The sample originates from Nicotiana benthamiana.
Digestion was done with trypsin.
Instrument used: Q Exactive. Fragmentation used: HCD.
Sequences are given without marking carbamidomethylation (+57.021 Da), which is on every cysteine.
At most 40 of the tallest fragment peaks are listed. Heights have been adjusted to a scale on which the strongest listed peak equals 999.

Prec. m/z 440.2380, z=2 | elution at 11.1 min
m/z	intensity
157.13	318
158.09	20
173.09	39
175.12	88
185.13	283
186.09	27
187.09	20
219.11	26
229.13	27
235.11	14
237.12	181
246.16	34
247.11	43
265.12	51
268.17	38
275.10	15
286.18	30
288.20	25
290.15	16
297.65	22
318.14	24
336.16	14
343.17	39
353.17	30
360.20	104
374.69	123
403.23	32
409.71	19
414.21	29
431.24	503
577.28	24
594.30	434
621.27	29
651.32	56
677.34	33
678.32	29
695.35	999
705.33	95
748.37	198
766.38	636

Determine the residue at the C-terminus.
Arginine, written R.

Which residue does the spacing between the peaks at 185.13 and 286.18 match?
Between the peaks lies a gap of 101.05, matching threonine (T), for which the residue mass is 101.05.

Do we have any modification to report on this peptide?
No, there is none to report.

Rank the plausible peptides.
#1 IATYANAR, probability 0.99

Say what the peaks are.
a2 = 157.13, y1-NH3 = 158.09, int AT = 173.09, y1 = 175.12, b2 = 185.13, int AN = 186.09, y2-NH3 = 229.13, int YA = 235.11, int TY-CO = 237.12, y2 = 246.16, int TY-H2O = 247.11, int TY = 265.12, b3-H2O = 268.17, b3 = 286.18, y5²⁺ = 297.65, int ATY-H2O = 318.14, int ATY = 336.16, y3-NH3 = 343.17, y3 = 360.20, y7-H2O²⁺ = 374.69, y4-NH3 = 414.21, y4 = 431.24, y5-NH3 = 577.28, y5 = 594.30, y6-H2O = 677.34, y6-NH3 = 678.32, y6 = 695.35, y7-H2O = 748.37, y7 = 766.38